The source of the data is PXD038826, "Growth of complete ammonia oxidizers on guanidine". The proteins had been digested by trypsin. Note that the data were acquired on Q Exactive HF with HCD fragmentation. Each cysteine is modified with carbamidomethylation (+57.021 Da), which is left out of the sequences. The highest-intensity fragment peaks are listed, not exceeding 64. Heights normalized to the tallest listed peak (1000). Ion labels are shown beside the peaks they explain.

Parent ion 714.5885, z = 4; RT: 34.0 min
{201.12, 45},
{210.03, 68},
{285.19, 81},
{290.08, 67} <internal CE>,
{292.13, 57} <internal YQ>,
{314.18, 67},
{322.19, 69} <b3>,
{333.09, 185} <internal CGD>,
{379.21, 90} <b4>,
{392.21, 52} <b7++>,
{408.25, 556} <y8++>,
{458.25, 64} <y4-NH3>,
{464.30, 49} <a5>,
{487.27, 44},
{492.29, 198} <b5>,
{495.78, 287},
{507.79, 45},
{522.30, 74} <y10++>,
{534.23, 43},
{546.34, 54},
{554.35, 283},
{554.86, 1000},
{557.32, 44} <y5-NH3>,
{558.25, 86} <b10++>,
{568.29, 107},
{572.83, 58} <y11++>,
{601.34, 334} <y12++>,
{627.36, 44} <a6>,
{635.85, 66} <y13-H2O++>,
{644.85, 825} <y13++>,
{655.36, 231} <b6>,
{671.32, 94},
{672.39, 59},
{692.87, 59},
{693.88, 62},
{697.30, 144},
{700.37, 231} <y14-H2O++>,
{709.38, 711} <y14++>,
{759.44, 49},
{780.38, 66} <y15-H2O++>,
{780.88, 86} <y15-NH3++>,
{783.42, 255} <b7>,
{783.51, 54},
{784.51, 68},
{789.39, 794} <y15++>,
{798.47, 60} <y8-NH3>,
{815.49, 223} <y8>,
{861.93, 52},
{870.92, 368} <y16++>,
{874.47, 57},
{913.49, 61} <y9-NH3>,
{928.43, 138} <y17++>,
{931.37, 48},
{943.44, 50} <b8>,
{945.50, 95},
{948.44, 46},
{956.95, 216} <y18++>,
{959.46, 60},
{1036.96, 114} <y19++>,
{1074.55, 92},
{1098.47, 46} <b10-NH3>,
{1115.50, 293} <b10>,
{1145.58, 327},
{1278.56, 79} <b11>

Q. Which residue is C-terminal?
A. Residue: arginine (R).

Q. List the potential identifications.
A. LAHGLYQCGDYCESGTLDGALVSGRR 0.99

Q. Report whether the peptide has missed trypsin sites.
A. Total missed: 1 (after R25).

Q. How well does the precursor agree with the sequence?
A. The error is +4.3 ppm relative to the theoretical m/z of 714.5854.

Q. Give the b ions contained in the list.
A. b3, b4, b5, b6, b7, b8, b10 and b11.

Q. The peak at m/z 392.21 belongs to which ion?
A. m/z 392.21 is labelled b7++, which refers to the first 7 residues (LAHGLYQ), charge 2+.